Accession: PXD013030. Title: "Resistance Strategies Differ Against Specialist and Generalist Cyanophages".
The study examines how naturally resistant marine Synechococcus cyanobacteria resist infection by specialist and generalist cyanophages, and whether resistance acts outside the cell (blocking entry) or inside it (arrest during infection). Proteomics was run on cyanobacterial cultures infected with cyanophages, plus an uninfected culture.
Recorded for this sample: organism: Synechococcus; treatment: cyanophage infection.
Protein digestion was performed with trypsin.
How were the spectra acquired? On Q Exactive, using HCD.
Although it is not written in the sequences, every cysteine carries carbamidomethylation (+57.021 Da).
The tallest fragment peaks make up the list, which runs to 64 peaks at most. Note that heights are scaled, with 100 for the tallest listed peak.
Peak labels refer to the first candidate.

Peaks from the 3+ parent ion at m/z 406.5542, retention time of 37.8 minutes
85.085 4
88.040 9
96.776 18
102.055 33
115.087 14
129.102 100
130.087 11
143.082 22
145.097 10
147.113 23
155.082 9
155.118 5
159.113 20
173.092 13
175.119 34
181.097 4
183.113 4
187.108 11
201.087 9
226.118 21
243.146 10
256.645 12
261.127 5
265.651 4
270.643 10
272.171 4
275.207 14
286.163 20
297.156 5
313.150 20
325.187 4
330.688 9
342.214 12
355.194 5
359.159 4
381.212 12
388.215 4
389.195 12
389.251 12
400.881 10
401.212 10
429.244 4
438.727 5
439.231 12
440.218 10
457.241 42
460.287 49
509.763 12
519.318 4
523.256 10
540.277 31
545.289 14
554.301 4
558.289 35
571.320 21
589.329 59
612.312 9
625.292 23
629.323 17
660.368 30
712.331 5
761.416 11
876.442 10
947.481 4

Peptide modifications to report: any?
No reportable modification.

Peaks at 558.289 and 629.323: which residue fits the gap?
The peaks are 71.034 apart, matching alanine (A) with residue mass 71.037.

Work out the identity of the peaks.
147.113: y1 +K
275.207: y2 +K
389.251: y3 +N
460.287: y4 +A
589.329: y5 +E
660.368: y6 +A
330.688: y6²⁺
761.416: y7 +T
381.212: y7²⁺
876.442: y8 +D
438.727: y8²⁺
947.481: y9 +A
509.763: y10²⁺ +A
342.214: b4
457.241: b5 +D
558.289: b6 +T
629.323: b7 +A
129.102: y1-H2O
130.087: y1-NH3
571.320: y5-H2O
286.163: y5-H2O²⁺
183.113: b2-NH3
325.187: b4-NH3
439.231: b5-H2O
440.218: b5-NH3
540.277: b6-H2O
270.643: b6-H2O²⁺
429.244: a5
400.881: parent-NH3³⁺
115.087: internal-AA-CO
143.082: internal-AA
145.097: internal-TA-CO
155.082: internal-TA-H2O
173.092: internal-TA
201.087: internal-AE
243.146: internal-NK
359.159: internal-AADT
88.040: imm. D
102.055: imm. E
401.212: parent-NH3³⁺ isotope

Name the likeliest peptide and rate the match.
- KAAADTAEANKK	0.99

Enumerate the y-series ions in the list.
y1, y2, y3, y4, y5, y6, y7, y8, y9 and y10.

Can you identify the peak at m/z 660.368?
The ion y6 gives the peak at m/z 660.368; it corresponds to the last 6 residues (AEANKK), charge 1+.

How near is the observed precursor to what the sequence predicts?
The error is -0.3 ppm relative to the theoretical m/z of 406.5543.